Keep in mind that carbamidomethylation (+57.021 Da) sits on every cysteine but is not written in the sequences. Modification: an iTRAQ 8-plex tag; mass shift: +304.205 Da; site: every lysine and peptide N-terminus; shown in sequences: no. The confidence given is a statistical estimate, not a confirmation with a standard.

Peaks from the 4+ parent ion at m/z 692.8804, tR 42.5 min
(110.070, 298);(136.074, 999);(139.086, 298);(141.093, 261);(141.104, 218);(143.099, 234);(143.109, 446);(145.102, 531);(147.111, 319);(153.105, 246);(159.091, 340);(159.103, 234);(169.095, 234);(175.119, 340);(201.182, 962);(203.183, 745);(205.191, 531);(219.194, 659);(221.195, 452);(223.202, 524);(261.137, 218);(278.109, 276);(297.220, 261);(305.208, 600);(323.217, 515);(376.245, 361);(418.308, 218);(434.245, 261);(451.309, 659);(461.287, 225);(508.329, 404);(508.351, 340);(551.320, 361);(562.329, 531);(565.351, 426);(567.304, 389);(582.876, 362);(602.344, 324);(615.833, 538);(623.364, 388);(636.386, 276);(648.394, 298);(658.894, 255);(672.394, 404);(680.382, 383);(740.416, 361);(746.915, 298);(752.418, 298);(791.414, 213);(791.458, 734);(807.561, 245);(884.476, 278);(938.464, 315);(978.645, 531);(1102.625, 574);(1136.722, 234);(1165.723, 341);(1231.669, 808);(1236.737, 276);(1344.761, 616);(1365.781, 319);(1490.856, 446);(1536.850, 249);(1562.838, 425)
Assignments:
565.351  y(2)
636.386  y(3)
562.329  b(4)++
1236.737  b(5)
1365.781  b(6)
740.416  b(7)++
1562.838  b(8)-H2O
136.074  imm(Y)
Candidate sequences:
1. EKEQLENTFLEYANK | 0.90
Formula: C103[13C]21H198N29[15N]3O38
Bonds covered: 6 of 14
From protein: Calcium homeostasis modulator family member 5 (CALHM5, A0ABI7XIP4)
Species: Felis catus

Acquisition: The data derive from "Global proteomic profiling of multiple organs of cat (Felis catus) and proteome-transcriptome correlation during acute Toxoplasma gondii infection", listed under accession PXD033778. The specimen is from Felis catus. Recorded for this sample: time: 7 days post-infection. Digestion: trypsin. What were the spectra measured on? TripleTOF 5600.